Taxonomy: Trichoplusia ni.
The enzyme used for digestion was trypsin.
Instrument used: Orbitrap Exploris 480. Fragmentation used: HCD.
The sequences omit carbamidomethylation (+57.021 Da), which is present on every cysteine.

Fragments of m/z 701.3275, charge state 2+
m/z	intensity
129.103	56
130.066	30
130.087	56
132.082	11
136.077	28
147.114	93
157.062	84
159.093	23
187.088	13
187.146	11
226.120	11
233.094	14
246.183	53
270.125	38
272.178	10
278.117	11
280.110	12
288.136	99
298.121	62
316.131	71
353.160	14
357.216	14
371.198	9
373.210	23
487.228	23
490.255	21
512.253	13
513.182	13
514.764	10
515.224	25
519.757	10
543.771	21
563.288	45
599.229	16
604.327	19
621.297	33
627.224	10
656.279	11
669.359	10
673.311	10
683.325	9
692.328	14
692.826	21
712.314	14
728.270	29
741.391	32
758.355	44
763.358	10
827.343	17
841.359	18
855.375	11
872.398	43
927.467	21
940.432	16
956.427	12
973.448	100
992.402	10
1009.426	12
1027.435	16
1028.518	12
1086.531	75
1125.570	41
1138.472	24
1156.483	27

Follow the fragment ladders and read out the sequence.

Neutral mass 1400.640 Da (precursor m/z 701.3275, 2+).

y-ion ladder, read starting at the C-terminus, from H2O plus a proton (19.018):
y1 147.114: +128.096 = K
y2 246.183: +99.069 = V
y4 490.255: +244.072 = possibly D + E, or M(+15.99) + P (order not shown)
y5 621.297: +131.042 = M
y6 758.355: +137.058 = H
y7 872.398: +114.043 = N
y8 973.448: +101.050 = T
y9 1086.531: +113.083 = L/I
Remaining mass between the last y ion and MH+: 315.12 = possibly E + W (order not shown)

With a proton (1.007) as the starting point, the b ladder from the N-terminus reads:
b2 316.131: +315.124 = possibly E + W (order not shown)
b(n) 1027.435: +711.304 = a stretch that the mass alone does not identify
b(n) 1156.483: +129.048 = E
Subtracting water and the last b ion from MH+: 227.15 = possibly A + R, or K + V (order not shown)

Between the cleavages of b 1027.435 and y 490.255, by the precursor mass: 115.03 = D

Putting the steps together: (315.124 Da)LTNHMDEVK. This is not a full sequence. L = Leu or Ile.

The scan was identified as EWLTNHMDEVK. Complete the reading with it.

The gap of 315.124 is EW, calculated 315.122.
The peptide's calculated mass is 1400.639 Da.

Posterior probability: 99%
Identified fragments:
  129.103 y1-H2O
  130.087 y1-NH3
  147.114 y1
  159.093 immonium W
  246.183 y2
  288.136 a2
  298.121 b2-H2O
  316.131 b2
  353.160 int TNH
  357.216 y3-H2O
  487.228 y8++
  490.255 y4
  512.253 b4-H2O
  513.182 int HMDE
  543.771 y9++
  621.297 y5
  692.328 precursor-H2O++
  692.826 precursor-H2O++ iso1
  758.355 y6
  763.358 b6-H2O
  855.375 y7-NH3
  872.398 y7
  956.427 y8-NH3
  973.448 y8
  1009.426 b8-H2O
  1027.435 b8
  1086.531 y9
  1138.472 b9-H2O
  1156.483 b9